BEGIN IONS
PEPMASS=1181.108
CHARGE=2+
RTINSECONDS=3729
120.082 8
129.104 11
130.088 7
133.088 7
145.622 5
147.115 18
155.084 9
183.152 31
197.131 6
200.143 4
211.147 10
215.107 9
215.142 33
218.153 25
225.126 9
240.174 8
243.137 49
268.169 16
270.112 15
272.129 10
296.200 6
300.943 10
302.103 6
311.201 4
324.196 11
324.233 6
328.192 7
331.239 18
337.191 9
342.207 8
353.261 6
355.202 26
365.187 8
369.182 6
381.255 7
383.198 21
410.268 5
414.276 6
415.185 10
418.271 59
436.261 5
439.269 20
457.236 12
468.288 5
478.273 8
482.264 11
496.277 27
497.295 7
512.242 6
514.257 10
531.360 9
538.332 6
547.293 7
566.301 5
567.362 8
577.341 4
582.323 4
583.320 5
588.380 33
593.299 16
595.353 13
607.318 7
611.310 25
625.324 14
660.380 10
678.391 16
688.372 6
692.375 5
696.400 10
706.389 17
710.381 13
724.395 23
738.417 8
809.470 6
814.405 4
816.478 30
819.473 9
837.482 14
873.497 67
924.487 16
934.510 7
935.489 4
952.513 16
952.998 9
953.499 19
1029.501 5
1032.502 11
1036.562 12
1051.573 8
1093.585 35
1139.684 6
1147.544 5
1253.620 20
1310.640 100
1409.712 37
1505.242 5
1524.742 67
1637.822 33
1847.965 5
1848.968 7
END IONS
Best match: ELVDGPILDVGC[Carbamidomethyl]GYGPMGLSLAK, very strong
PTMs: carbamidomethylation on C12; Matched intensity: 74%; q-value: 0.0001; Source protein: Class I SAM-dependent methyltransferase (RAK27_12575, A0AAW9K4J4); Species: Carnobacterium maltaromaticum; Precursor neutral mass: 2360.201 Da; Stretches of unproven order: E1-L2, P16-M17
Labelled peaks:
129.104  y1-H2O
130.088  y1-NH3
147.115  y1
155.084  int GP
183.152  int PI-CO
200.143  y2-H2O
211.147  int PI
215.107  int VD
215.142  a2
218.153  y2
225.126  b2-H2O
243.137  b2
268.169  int GPI
270.112  int DGP
272.129  int VDG
324.196  b3-H2O
324.233  int PIL
328.192  int LVD
331.239  y3
342.207  b3
369.182  int VDGP
381.255  int GPIL
383.198  int DGPI
418.271  y4
457.236  b4
514.257  b5
531.360  y5
538.332  int PILDV
547.293  y11(2+)
583.320  a6
588.380  y6
593.299  b6-H2O
595.353  int PILDVG
611.310  b6
696.400  a7
706.389  b7-H2O
724.395  b7
816.478  y8
819.473  b8-H2O
837.482  b8
873.497  y9
924.487  y18(2+)
952.513  b9
952.998  y19(2+)
953.499  y19(2+) 13C
1036.562  y10
1051.573  b10
1093.585  y11
1253.620  y12
1310.640  y13
1409.712  y14
1524.742  y15
1637.822  y16
1847.965  y18
1848.968  y18 13C

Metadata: Recorded for this sample: material: bacterial cells; medium: meat simulation medium; time: exponential growth phase. Enzymatic digestion was performed using trypsin. Instrument: Q Exactive HF-X, HCD.